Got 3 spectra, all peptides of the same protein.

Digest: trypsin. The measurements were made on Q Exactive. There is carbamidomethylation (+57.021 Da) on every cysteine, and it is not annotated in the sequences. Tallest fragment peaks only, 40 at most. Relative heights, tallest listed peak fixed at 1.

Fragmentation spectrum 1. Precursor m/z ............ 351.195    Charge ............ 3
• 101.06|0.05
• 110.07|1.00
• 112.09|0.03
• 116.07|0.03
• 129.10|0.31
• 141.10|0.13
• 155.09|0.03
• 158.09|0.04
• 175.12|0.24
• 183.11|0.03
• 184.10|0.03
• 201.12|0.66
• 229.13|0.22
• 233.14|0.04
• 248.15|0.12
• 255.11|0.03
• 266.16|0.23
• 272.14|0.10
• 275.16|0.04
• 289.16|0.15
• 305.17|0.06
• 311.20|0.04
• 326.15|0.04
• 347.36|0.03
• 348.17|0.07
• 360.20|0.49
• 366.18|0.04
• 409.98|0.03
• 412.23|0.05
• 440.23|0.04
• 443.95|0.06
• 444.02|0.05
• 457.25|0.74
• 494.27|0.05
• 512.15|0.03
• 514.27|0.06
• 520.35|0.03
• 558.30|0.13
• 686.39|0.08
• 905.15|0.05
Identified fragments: y1 (175.12) | y2 (289.16) | y3 (360.20) | y4 (457.25) | y4++ (229.13) | y5 (558.30) | y6 (686.39) | y7++ (412.23) | y7+++ (275.16) | b3 (366.18) | b4 (494.27) | y1-NH3 (158.09) | y2-NH3 (272.14) | y4-NH3 (440.23) | b3-H2O (348.17) | a2 (201.12) | internal HK (266.16) | imm. H (110.07) | imm. R-NH3 (112.09)
Likeliest peptide: DLHKTPANR
ID confidence: 0.99

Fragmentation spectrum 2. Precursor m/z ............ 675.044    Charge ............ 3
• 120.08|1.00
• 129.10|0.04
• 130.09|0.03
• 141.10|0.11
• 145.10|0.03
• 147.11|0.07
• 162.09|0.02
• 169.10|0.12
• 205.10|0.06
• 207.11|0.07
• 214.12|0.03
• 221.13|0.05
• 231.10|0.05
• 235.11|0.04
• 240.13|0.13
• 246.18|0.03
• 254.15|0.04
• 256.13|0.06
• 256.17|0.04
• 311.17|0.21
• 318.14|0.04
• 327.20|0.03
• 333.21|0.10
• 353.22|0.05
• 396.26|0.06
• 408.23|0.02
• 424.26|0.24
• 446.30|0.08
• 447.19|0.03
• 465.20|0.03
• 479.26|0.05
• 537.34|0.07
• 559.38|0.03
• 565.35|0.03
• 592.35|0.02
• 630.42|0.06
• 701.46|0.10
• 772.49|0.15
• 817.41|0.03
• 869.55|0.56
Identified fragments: y1 (147.11) | y2 (246.18) | y3 (333.21) | y4 (446.30) | y5 (559.38) | y6 (630.42) | y7 (701.46) | y8 (772.49) | y9 (869.55) | b2 (235.11) | b4 (465.20) | y1-H2O (129.10) | y1-NH3 (130.09) | b3-H2O (318.14) | b4-H2O (447.19) | b8-H2O (817.41) | a2 (207.11) | internal PA-CO (141.10) | internal PA (169.10) | internal AAA (214.12) | internal TE (231.10) | internal PAA (240.13) | internal AAL (256.17) | internal PAAA (311.17) | internal AAAL (327.20) | internal PAAAL (424.26) | internal PAAALI (537.34) | imm. F (120.08)
Likeliest peptide: FSTEVGLTATFPAAALISVK
ID confidence: 0.99

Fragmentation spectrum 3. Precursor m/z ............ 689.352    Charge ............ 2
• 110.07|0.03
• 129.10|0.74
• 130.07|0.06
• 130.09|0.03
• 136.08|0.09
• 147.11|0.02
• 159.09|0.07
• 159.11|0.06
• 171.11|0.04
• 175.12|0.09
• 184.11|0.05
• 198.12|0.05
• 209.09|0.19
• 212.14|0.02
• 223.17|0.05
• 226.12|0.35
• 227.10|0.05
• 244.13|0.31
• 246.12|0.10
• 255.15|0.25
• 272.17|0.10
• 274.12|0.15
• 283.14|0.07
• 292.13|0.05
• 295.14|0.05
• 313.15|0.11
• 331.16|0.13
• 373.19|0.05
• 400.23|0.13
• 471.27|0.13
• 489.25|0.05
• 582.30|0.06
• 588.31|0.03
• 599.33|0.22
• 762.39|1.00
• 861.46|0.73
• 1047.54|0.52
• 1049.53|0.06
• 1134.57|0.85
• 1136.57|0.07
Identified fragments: y1 (175.12) | y2 (272.17) | y4 (400.23) | y5 (471.27) | y6 (599.33) | y7 (762.39) | y8 (861.46) | y9 (1047.54) | y10 (1134.57) | b2 (244.13) | b3 (331.16) | y2-NH3 (255.15) | y6-NH3 (582.30) | y7-NH3++ (373.19) | b2-H2O (226.12) | b2-NH3 (227.10) | b3-H2O (313.15) | internal SW-CO (246.12) | internal SW (274.12) | internal YQ (292.13) | imm. Y (136.08) | imm. W (159.09)
Likeliest peptide: DKSWVYQAGAPR
ID confidence: 0.99

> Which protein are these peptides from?
Uncharacterized protein (FUT82_14265, A0A0B7GWS4, Treponema phagedenis).

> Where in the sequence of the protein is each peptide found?
FSTEVGLTATFPAAALISVK (38-57), DKSWVYQAGAPR (195-206), DLHKTPANR (238-246).

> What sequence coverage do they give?
13% of the protein: 41 of 319 residues.